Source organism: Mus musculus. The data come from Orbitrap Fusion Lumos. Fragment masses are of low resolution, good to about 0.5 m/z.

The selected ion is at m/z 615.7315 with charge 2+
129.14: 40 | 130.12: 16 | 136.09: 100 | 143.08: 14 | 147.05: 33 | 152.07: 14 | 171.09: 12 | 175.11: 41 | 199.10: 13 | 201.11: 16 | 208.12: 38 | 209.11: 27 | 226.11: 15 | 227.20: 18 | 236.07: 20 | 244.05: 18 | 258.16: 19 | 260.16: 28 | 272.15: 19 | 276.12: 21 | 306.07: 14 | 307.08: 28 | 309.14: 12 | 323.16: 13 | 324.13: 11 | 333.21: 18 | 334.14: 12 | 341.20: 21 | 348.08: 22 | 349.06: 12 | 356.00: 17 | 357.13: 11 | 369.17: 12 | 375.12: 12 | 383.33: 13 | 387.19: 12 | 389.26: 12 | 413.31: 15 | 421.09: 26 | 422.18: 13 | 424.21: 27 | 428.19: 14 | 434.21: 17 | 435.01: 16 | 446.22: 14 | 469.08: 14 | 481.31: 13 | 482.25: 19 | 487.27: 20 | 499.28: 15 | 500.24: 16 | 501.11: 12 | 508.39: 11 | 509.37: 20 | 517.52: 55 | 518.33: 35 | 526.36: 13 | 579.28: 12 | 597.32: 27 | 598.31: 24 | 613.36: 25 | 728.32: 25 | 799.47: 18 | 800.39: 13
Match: S(ph)PS(ph)ADSIHTR
Match probability: 0.99
Calculated mass: 1229.4479 Da
Matched intensity: 14%
Bonds covered: 7 of 9
Source protein: Phosphatidylinositide phosphatase SAC2 (Inpp5f, Q8CDA1)
Precursor neutral mass: 1229.448 Da
Fragment assignments: 175.11 y1, 276.12 y2, 413.31 y3, 526.36 y4, 613.36 y5, 728.32 y6, 799.47 y7, 258.16 y2-H2O